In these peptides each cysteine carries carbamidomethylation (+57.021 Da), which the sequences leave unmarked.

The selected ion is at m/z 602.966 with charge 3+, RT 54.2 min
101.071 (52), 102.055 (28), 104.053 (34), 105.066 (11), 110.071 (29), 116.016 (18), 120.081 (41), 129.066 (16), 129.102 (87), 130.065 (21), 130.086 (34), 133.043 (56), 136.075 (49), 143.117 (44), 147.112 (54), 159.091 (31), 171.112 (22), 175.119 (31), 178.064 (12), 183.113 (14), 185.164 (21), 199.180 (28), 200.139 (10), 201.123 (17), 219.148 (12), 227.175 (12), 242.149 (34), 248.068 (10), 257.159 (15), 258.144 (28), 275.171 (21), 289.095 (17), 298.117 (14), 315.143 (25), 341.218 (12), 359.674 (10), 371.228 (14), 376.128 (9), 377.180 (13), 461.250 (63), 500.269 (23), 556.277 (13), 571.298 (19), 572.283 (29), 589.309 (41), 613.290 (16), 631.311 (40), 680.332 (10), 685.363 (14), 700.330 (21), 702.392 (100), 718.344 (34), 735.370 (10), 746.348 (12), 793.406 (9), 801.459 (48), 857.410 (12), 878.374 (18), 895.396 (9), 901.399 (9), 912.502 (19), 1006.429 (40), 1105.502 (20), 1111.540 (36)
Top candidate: KLEEMSCQVLQWQK
Certainty: very strong
Elemental formula: C78H127N21O24S2
Theoretical neutral mass: 1805.8804 Da
Explained intensity: 65%
Cleavages seen: 11 of 13
Species: Homo sapiens
Observed mass: 1805.876 Da
Marked peaks:
* 702.392 = y5
* 129.102 = y1-H2O
* 461.250 = y3
* 133.043 = imm C(cam)
* 147.112 = y1
* 101.071 = imm Q
* 801.459 = y6
* 589.309 = y4
* 631.311 = b5
* 1006.429 = b8
* 104.053 = imm M
* 718.344 = b6
* 130.086 = y1-NH3
* 242.149 = internal-LQ
* 159.091 = imm W
* 572.283 = y4-NH3
* 102.055 = imm E
* 258.144 = y2-NH3
* 315.143 = internal-QW
* 500.269 = b4
* 275.171 = y2
* 700.330 = b6-H2O
* 1105.502 = b9
* 571.298 = y4-H2O
* 878.374 = b7
* 289.095 = internal-CQ
* 257.159 = y2-H2O
* 685.363 = y5-NH3
* 371.228 = b3
* 341.218 = internal-QVL
* 359.674 = b6++
* 248.068 = internal-SC
* 376.128 = internal-SCQ

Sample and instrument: Biological source: Homo sapiens. Experimental condition: material: ejaculated spermatozoa. Protein cleavage by trypsin. Tandem mass spectra were obtained by HCD.